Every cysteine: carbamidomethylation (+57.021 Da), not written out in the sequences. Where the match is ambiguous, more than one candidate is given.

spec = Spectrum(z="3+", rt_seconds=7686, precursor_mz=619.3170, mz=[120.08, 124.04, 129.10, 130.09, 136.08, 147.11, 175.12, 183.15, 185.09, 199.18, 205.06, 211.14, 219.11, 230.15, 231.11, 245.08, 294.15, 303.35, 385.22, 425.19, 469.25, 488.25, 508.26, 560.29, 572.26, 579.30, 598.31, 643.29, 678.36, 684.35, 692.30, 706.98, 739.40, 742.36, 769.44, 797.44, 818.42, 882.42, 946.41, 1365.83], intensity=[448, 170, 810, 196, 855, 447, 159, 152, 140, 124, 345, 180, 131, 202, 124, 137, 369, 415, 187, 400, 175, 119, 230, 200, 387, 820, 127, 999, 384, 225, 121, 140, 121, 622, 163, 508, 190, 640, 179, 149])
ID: LPTKDELLGM(+15.99)VAFMM(+15.99)K
Estimated confidence: 0.95
Modified residues: oxidation on M10 and oxidation on M15 | Formula: C82H138N18O24S3 | Calculated mass: 1854.9294 Da | Intensity explained: 72% | Cleavages seen: 10 of 15 | Residues the ladder does not order: L1-P2, T3-E6, G9-M10
Ions assigned: 147.11 -> y1, 294.15 -> y2, 425.19 -> y3, 572.26 -> y4, 643.29 -> y5, 742.36 -> y6, 946.41 -> y8, 211.14 -> b2, 684.35 -> b6, 797.44 -> b7, 129.10 -> y1-H2O, 130.09 -> y1-NH3, 230.15 -> y2-CH4SO, 508.26 -> y4-CH4SO, 579.30 -> y5-CH4SO, 678.36 -> y6-CH4SO, 882.42 -> y8-CH4SO, 598.31 -> b11-H2O²⁺, 183.15 -> a2, 205.06 -> int(GM(+15.99)), 219.11 -> int(AF), 245.08 -> int(DE), 120.08 -> imm. F

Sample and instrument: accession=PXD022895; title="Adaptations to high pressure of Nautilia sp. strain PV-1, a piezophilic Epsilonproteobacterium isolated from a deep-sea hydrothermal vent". The sample derives from Nautilia sp. PV-1. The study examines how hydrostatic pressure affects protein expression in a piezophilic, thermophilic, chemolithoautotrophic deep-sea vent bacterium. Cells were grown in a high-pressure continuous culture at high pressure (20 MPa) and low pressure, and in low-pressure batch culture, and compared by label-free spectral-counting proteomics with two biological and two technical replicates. The digest was prepared with trypsin. Spectra were acquired on Q Exactive HF.